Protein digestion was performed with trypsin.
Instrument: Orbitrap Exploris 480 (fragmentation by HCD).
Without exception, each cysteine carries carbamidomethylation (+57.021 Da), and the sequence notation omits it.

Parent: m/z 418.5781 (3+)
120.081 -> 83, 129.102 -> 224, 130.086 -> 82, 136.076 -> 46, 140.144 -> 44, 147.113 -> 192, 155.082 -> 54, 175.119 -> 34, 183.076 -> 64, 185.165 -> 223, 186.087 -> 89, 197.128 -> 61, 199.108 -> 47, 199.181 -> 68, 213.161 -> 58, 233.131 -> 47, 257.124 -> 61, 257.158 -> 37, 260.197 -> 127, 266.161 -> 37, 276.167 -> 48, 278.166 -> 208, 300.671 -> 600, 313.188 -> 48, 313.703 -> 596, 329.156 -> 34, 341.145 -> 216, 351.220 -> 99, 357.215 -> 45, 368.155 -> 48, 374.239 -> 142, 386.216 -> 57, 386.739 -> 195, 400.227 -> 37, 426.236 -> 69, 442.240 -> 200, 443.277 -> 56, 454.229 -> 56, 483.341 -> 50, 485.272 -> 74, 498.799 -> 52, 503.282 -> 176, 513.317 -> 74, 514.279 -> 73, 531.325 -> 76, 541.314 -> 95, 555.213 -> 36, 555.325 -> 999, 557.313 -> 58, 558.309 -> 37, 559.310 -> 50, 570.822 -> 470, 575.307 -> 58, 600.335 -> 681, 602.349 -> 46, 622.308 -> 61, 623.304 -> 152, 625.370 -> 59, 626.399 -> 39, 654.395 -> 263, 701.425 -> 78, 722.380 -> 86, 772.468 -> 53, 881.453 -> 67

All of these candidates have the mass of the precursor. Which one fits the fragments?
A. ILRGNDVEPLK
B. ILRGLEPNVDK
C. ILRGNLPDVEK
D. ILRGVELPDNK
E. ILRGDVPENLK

E

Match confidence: 99%
Identified fragments:
129.10	y1-H2O
130.09	y1-NH3
147.11	y1
197.13	internal VP
199.18	a2
260.20	y2
278.17	b5^2
300.67	y5^2
329.16	internal RGD
341.15	internal PEN
357.22	y3-NH3
374.24	y3
442.24	internal LRGD
454.23	internal PENL
485.27	y4-H2O
503.28	y4
514.28	y9^2
555.33	b5
570.82	y10^2
600.34	y5
626.40	a6
654.40	b6